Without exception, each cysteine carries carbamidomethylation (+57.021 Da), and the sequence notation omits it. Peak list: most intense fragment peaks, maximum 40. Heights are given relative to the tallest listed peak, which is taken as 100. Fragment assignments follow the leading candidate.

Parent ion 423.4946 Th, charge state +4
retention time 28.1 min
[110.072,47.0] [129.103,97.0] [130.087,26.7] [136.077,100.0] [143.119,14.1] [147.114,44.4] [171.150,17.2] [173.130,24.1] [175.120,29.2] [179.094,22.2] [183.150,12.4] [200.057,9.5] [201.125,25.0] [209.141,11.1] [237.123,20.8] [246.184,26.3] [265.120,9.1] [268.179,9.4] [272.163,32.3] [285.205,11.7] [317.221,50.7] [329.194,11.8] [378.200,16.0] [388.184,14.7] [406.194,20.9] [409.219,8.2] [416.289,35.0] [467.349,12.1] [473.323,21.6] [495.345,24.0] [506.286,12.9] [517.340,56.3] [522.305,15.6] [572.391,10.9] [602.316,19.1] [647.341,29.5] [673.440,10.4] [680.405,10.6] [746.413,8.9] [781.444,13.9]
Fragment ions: 147.11 y1 +K, 246.18 y2 +V, 317.22 y3 +A, 416.29 y4 +V, 517.34 y5 +T, 680.41 y6 +Y, 781.44 y7 +T, 285.21 b2 +RK, 495.35 b4 +PL, 506.29 b9^2+, 129.10 y1-H2O, 130.09 y1-NH3, 268.18 b2-NH3, 467.35 a4, 173.13 internal TV-CO, 201.13 internal TV, 265.12 internal TY, 272.16 internal TVA, 136.08 immonium Y
First choice: RKPLKDGN(deam)TYTVAVK
Estimated probability: 0.99
Other candidates: none found
PTMs: deamidation on N8
Molecular formula: C75H127N21O23
Calculated monoisotopic mass: 1689.9414 Da
Error: +4.7 ppm
Explained intensity: 63%
Backbone bonds with an ion: 9 of 14
Source protein: Acetyl-coenzyme A thioesterase (ACOT12, Q8WYK0)
Protein positions: 458-472
Species: Homo sapiens
Observed mass: 1689.949 Da
Order taken from the database: R1-K2, P3-L4, K5-N8

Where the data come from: Organism(s): Homo sapiens. Enzymatic digestion was performed using trypsin. Note that fragmentation was by HCD.